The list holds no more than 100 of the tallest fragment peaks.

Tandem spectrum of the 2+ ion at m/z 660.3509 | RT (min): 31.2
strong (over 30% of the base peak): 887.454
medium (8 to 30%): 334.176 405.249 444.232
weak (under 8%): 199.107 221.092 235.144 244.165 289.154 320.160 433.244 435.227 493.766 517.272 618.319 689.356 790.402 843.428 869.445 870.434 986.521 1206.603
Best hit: LGYVPTATSASPR
Match confidence: 99%
Modifications: none
Calculated mass: 1318.6881 Da
Backbone bonds with an ion: 7 of 12
Matched peaks:
y9+	887.454
b3+	334.176
y9++	444.232
a4+	405.249
y8+	790.402
y7+	689.356
y6+	618.319
y10+	986.521
y9-H2O+	869.445
b4+	433.244
int PT	199.107
int GYV	320.160
y9-H2O++	435.227
y10++	493.766
y9-NH3+	870.434
y12+	1206.603
y5+	517.272
int GY	221.092

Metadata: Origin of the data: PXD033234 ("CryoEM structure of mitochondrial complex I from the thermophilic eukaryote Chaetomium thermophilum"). The origin of the sample is Thermochaetoides thermophila. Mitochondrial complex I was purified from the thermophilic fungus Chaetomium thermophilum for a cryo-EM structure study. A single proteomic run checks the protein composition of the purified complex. Sample conditions: material: purified mitochondrial complex I. Digest: trypsin. Acquisition: HCD on Orbitrap Fusion Lumos.